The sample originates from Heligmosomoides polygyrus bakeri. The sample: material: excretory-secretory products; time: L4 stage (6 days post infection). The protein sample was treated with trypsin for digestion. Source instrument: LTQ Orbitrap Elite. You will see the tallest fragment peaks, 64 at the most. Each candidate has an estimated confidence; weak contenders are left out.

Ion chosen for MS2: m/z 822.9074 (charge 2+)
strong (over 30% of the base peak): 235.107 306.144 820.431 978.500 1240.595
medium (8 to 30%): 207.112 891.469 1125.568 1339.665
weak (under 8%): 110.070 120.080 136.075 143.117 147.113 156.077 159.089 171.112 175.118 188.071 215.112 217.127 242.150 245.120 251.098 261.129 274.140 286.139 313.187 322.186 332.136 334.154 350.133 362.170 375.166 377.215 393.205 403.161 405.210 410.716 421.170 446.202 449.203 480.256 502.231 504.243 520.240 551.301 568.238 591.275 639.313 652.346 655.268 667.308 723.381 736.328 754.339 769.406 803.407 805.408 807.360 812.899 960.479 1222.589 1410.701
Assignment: AYAVDFSAPATASAFR
Certainty: high, 99%
Mods: none
Chemical formula: C75H109N19O23
Share of listed intensity explained: 86%
Backbone bonds with an ion: 12 of 15
Precursor neutral mass: 1643.800 Da
Cleavage: one end was not made by the enzyme
Order taken from the database: A1-Y2, T11-A12, S13-A14
Matched peaks: {"imm(F)": 120.080, "imm(Y)": 136.075, "int(AV-CO)": 143.117, "int(AV)": 171.112, "y1": 175.118, "a2": 207.112, "b2": 235.107, "int(AVD)": 286.139, "b3": 306.144, "y2": 322.186, "int(DFS)": 350.133, "int(VDF)": 362.170, "b4": 405.210, "y8^2": 410.716, "int(DFSA)": 421.170, "int(YAVD)": 449.203, "y4": 480.256, "b5-H2O": 502.231, "b5": 520.240, "a6": 639.313, "y6": 652.346, "b6": 667.308, "y7": 723.381, "b7-H2O": 736.328, "b7": 754.339, "y8-NH3": 803.407, "b8-H2O": 807.360, "y8": 820.431, "y9": 891.469, "y10": 978.500, "y11": 1125.568, "y12-H2O": 1222.589, "y12": 1240.595, "y13": 1339.665, "y14": 1410.701}